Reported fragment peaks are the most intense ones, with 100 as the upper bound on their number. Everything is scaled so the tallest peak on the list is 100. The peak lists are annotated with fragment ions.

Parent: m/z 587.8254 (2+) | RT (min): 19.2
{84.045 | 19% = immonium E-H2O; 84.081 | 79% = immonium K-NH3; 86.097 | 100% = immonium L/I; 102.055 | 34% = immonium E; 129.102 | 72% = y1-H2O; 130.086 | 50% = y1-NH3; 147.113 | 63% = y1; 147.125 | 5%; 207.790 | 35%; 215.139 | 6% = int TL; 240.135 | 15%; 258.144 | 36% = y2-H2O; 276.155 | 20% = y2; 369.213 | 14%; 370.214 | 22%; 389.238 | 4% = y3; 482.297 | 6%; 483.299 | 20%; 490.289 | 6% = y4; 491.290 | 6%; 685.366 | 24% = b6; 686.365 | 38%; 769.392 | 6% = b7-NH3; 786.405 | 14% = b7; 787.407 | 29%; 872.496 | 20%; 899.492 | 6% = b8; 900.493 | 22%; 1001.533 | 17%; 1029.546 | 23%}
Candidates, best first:
  RTQLADTLEK, probability 90%
Modified residues: none
Chemical formula: C49H87N15O18
Calculated mass: 1173.6354 Da
Mass error: +0.8 ppm
Neutral mass: 1173.636 Da

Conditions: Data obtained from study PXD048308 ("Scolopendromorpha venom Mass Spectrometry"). The sample: organism: Hemiscolopendra marginata; material: whole venom; extract: tryptic digest with spiked E. coli protein standards. Digestion protease: trypsin. Instrument used: Q Exactive HF.